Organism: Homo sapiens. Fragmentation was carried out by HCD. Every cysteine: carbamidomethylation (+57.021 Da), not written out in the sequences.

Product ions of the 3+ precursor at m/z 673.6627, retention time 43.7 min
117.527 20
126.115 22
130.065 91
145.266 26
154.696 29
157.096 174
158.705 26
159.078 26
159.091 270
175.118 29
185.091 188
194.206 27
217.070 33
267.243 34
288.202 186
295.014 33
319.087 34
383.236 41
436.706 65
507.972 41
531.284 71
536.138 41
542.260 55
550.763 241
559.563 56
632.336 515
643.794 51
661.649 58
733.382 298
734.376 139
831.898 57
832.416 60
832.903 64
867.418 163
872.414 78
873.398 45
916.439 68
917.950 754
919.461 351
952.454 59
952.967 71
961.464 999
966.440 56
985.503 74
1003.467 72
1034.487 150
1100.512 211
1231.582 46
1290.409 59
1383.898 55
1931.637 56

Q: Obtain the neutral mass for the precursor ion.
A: The m/z less the proton mass (1.00728), all multiplied by 3, is 2017.966 Da.

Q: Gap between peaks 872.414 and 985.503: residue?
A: The match is leucine or isoleucine (L/I): gap 113.089, residue mass 113.084.

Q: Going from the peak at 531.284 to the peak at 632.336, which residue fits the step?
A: The observed gap, 101.052, agrees with the residue mass of threonine (T), 101.048.

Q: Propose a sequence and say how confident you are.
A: PSTATREEIDWTTNELR (prob. 99%)

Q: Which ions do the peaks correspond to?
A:
- a2, 157.096
- W immonium, 159.091
- y1, 175.118
- b2, 185.091
- y2, 288.202
- b8 2+, 436.706
- y4, 531.284
- b10-NH3 2+, 542.260
- b10 2+, 550.763
- y5, 632.336
- b11 2+, 643.794
- y6, 733.382
- y13 2+, 831.898
- y14 2+, 867.418
- b8, 872.414
- y15 2+, 917.950
- y7, 919.461
- y16-H2O 2+, 952.454
- y16-NH3 2+, 952.967
- y16 2+, 961.464
- b9, 985.503
- y8, 1034.487
- b10, 1100.512

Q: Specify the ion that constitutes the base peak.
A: m/z 961.464, ion y16 2+, the last 16 residues (STATREEIDWTTNELR), charge 2+.

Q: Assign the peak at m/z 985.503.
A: At m/z 985.503: b9, corresponding to the first 9 residues (PSTATREEI), charge 1+.

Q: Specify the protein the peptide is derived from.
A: Syntaxin-6 (STX6, O43752), residues 35 to 51.